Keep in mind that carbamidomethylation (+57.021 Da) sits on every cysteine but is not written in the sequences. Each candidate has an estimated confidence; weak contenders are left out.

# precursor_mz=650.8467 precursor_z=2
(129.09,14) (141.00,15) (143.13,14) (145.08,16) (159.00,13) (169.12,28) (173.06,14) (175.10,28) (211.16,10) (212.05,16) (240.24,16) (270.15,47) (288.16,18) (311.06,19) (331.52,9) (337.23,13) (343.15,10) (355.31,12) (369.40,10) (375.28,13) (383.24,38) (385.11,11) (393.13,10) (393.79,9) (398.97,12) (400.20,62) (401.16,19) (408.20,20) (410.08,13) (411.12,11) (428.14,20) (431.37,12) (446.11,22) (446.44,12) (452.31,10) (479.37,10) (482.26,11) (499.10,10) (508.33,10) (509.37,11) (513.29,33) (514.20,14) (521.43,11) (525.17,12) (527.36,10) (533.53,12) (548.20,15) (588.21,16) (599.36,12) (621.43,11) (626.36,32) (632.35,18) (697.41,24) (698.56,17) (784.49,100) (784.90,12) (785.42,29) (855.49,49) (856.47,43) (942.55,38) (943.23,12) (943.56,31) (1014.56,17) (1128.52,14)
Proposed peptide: ATDASASALLPGAR
Confidence: near certain
Formula: C54H93N17O20 | Monoisotopic mass: 1299.6783 Da | Precursor error: +0.4 ppm | Backbone bonds with an ion: 10 of 13 | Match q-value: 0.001 | Organism: Chlamydomonas reinhardtii
What each peak is:
(129.09,14)[?] (141.00,15)[?] (143.13,14)[?] (145.08,16)[a2] (159.00,13)[?] (169.12,28)[?] (173.06,14)[b2] (175.10,28)[y1] (211.16,10)[?] (212.05,16)[?] (240.24,16)[?] (270.15,47)[b3-H2O] (288.16,18)[b3] (311.06,19)[?] (331.52,9)[?] (337.23,13)[?] (343.15,10)[?] (355.31,12)[?] (369.40,10)[?] (375.28,13)[?] (383.24,38)[?] (385.11,11)[?] (393.13,10)[?] (393.79,9)[?] (398.97,12)[?] (400.20,62)[y4] (401.16,19)[y4 iso1] (408.20,20)[?] (410.08,13)[?] (411.12,11)[?] (428.14,20)[b5-H2O] (431.37,12)[?] (446.11,22)[b5] (446.44,12)[?] (452.31,10)[?] (479.37,10)[?] (482.26,11)[?] (499.10,10)[b6-H2O] (508.33,10)[?] (509.37,11)[?] (513.29,33)[y5] (514.20,14)[y5 iso1] (521.43,11)[?] (525.17,12)[?] (527.36,10)[?] (533.53,12)[?] (548.20,15)[?] (588.21,16)[?] (599.36,12)[?] (621.43,11)[?] (626.36,32)[y6] (632.35,18)[?] (697.41,24)[y7] (698.56,17)[?] (784.49,100)[y8] (784.90,12)[?] (785.42,29)[?] (855.49,49)[y9] (856.47,43)[?] (942.55,38)[y10] (943.23,12)[?] (943.56,31)[?] (1014.56,17)[?] (1128.52,14)[y12]

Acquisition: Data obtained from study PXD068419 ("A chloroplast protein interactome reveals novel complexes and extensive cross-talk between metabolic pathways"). Biological source: Chlamydomonas reinhardtii. Sample conditions: material: cells; genotype: expressing Venus-3xFLAG-tagged chloroplast protein; treatment: anti-FLAG affinity purification; medium: TP medium, air bubbling, 150 umol photons m-2 s-1 light; extract: FLAG pull-down eluate, in-gel tryptic digest. The digesting enzyme was trypsin. Mass spectrometer used: Orbitrap Fusion Lumos. Fragment masses are of low resolution, good to about 0.5 m/z.